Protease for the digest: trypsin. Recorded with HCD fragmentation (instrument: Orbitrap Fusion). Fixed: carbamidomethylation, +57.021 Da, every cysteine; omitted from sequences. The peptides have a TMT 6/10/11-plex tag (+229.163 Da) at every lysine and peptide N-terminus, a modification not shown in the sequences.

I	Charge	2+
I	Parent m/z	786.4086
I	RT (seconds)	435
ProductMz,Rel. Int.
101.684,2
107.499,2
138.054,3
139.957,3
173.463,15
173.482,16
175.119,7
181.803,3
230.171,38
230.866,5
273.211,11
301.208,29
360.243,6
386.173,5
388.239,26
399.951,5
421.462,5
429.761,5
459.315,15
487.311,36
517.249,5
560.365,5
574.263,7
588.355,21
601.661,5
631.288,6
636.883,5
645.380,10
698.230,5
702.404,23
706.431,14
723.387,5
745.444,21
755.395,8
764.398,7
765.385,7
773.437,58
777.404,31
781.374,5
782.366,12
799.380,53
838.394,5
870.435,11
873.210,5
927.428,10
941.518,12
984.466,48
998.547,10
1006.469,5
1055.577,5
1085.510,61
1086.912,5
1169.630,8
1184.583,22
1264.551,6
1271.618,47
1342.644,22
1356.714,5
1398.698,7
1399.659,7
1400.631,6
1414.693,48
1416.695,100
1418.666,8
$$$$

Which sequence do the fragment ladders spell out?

Taking the precursor at m/z 786.4086 with its charge of 2+, we get a neutral mass of 1570.803 Da.

y ions in order from the C-terminus, measured from water plus a proton (19.018):
y1 175.119: +156.101 = R
y? 517.249: +342.130 = unidentified residues
y? 574.263: +57.014 = G
y? 631.288: +57.025 = G
y? 799.380: +168.092 = maybe A + P; order not shown
y? 927.428: +128.048 = maybe Q, or A + G; order not shown
y? 984.466: +57.038 = G
y? 1085.510: +101.044 = T
y? 1184.583: +99.073 = V
y? 1271.618: +87.035 = S
Beyond the last y ion, up to the whole peptide (MH+): 300.19 = A with the terminal +229.16

b series, N-terminal end first, starting from the mass of a proton (1.007):
b1 301.208: +300.201 = A with the terminal +229.16
b2 388.239: +87.031 = S
b3 487.311: +99.072 = V
b4 588.355: +101.044 = T
b5 645.380: +57.025 = G
b6 702.404: +57.024 = G
b7 773.437: +71.033 = A
b9 941.518: +168.081 = maybe A + P; order not shown
b10 998.547: +57.029 = G
b11 1055.577: +57.030 = G
b? 1169.630: +114.053 = maybe N, or G + G

Given the precursor mass, the b ion at 1169.630 and the y ion at 175.119 break bonds that are 228.07 apart: maybe N + N

That gives ASVTGGA[168.081]GG[114.053][228.07]R; these steps do not settle the rest.

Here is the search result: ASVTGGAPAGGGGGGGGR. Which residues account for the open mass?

- PA: calculated 168.090, observed 168.081
- GG: calculated 114.043, observed 114.053
- GGGG: calculated 228.086, observed 228.07
Total: 1570.801 Da calculated, 1570.803 Da from the precursor.

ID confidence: confident
What each peak is: 1085.510 y15, 773.437 b7, 799.380 y11, 984.466 y14, 1271.618 y17, 230.171 cleaved tag, 487.311 b3, 777.404 prec-H2O²⁺, 301.208 b1, 388.239 b2, 702.404 b6, 1184.583 y16, 588.355 b4, 745.444 a7, 459.315 a3, 782.366 y11-NH3, 941.518 b9, 273.211 a1, 927.428 y13, 998.547 b10, 645.380 b5, 1169.630 b13, 175.119 y1, 574.263 y8, 360.243 a2, 631.288 y9, 1055.577 b11, 517.249 y7, 386.173 y5-NH3, 560.365 a4